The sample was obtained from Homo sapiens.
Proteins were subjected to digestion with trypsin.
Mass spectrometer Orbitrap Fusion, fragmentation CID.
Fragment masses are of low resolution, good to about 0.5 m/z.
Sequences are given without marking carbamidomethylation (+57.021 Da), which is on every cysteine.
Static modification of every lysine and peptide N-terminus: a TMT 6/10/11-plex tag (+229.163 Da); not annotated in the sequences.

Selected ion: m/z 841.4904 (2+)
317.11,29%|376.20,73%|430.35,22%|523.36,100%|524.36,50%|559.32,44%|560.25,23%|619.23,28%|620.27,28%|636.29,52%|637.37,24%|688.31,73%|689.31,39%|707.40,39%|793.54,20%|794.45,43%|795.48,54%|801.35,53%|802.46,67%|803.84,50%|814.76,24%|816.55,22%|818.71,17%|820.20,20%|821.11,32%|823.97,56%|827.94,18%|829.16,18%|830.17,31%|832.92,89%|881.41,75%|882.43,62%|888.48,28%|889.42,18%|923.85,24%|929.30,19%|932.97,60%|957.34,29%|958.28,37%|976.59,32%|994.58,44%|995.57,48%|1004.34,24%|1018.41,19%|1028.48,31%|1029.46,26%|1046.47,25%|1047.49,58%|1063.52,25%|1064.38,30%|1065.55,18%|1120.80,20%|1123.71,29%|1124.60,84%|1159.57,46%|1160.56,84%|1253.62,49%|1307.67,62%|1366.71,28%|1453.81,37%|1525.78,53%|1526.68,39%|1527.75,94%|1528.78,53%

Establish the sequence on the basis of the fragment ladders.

A neutral mass of 1680.966 Da follows from the precursor at m/z 841.4904 with charge 2+.

y ladder from the C-terminus, baseline water + proton = 19.018:
y1 376.20: +357.18 = K(+229.16)
y2 523.36: +147.16 = F
y3 636.29: +112.93 = L/I
y4 707.40: +71.11 = A
y5 794.45: +87.05 = S
y6 881.41: +86.96 = S
y7 994.58: +113.17 = L/I
y8 1123.71: +129.13 = E
Final y -> MH+: 558.26 = a stretch of undetermined residues

b ladder, starting at 1.007 for a proton, read from the N-terminus:
b1 317.11: +316.10 = S with the terminal +229.16
b2 430.35: +113.24 = L/I
b3 559.32: +128.97 = E
b4 688.31: +128.99 = E
b5 801.35: +113.04 = L/I
b6 888.48: +87.13 = S
b8 1046.47: +157.99 = a mass that would fit A + S, or G + T
b9 1159.57: +113.10 = L/I
Last b ion to MH+ minus water: 504.39 = a mass that would fit F + K(+229.16), or K(+229.16) + M(+15.99)

Assigned peptide SLEELSSAIFK, theoretical mass 1680.970 Da. These steps cannot tell L from I.

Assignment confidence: confident
Interpreted peaks:
317.11,b1
376.20,y1
430.35,b2
523.36,y2
559.32,b3
636.29,y3
637.37,y3+i
688.31,b4
689.31,b4+i
707.40,y4
794.45,y5
801.35,b5
881.41,y6
888.48,b6
889.42,b6+i
994.58,y7
1028.48,b8-H2O
1046.47,b8
1123.71,y8
1159.57,b9